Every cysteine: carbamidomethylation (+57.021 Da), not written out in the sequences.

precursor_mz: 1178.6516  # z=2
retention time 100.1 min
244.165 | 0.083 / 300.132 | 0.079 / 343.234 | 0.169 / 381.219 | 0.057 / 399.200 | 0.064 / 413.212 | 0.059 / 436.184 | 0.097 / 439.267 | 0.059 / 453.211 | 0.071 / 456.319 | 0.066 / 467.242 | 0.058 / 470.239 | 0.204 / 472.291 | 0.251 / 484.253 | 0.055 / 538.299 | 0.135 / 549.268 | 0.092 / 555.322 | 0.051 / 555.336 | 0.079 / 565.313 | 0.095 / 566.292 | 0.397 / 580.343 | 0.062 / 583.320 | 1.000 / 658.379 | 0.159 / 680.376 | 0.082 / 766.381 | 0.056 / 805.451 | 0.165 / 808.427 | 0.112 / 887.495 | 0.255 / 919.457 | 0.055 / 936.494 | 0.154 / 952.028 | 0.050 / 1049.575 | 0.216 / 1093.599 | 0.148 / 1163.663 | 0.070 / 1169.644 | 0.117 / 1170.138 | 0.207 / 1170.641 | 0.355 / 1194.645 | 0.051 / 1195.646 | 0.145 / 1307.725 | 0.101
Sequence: none found
Measured neutral mass: 2355.289 Da

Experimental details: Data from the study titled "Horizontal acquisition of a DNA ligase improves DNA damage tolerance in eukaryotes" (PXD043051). Taxonomy: Adineta vaga. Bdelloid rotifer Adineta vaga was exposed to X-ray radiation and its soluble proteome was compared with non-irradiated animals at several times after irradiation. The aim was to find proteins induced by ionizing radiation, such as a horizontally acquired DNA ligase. Recorded for this sample: material: whole animal soluble protein extract. Digestion was done with trypsin. Mass spectrometer: timsTOF Pro.